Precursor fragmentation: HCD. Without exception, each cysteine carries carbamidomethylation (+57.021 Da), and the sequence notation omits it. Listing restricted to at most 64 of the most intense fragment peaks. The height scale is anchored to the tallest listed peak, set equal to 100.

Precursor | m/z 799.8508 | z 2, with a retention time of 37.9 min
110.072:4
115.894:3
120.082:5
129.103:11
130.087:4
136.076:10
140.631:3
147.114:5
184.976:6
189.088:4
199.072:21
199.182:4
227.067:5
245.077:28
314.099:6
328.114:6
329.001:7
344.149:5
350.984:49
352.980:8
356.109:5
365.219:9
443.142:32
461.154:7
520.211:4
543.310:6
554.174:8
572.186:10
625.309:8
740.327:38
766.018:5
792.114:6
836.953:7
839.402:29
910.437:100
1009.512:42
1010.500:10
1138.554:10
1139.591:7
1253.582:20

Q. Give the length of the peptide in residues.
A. Peptide length = 14 residues.

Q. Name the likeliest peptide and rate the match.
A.
1) ESEDEVAVDMEFAK	99%

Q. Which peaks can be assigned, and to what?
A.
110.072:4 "n/a"
115.894:3 "n/a"
120.082:5 "imm. F"
129.103:11 "y1-H2O"
130.087:4 "y1-NH3"
136.076:10 "n/a"
140.631:3 "n/a"
147.114:5 "y1"
184.976:6 "n/a"
189.088:4 "a2"
199.072:21 "b2-H2O"
199.182:4 "n/a"
227.067:5 "internal ED-H2O"
245.077:28 "internal ED"
314.099:6 "n/a"
328.114:6 "b3-H2O"
329.001:7 "n/a"
344.149:5 "internal DEV"
350.984:49 "n/a"
352.980:8 "n/a"
356.109:5 "n/a"
365.219:9 "y3"
443.142:32 "b4-H2O"
461.154:7 "b4"
520.211:4 "n/a"
543.310:6 "n/a"
554.174:8 "n/a"
572.186:10 "b5-H2O"
625.309:8 "y5"
740.327:38 "y6"
766.018:5 "n/a"
792.114:6 "n/a"
836.953:7 "n/a"
839.402:29 "y7"
910.437:100 "y8"
1009.512:42 "y9"
1010.500:10 "n/a"
1138.554:10 "y10"
1139.591:7 "n/a"
1253.582:20 "y11"

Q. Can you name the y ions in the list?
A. y1, y3, y5, y6, y7, y8, y9, y10 and y11.

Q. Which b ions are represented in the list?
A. b4.

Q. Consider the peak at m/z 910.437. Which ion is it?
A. m/z 910.437 = y8; the last 8 residues (AVDMEFAK), charge 1+.

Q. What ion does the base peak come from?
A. That's y8 at m/z 910.437, in other words the last 8 residues (AVDMEFAK), charge 1+.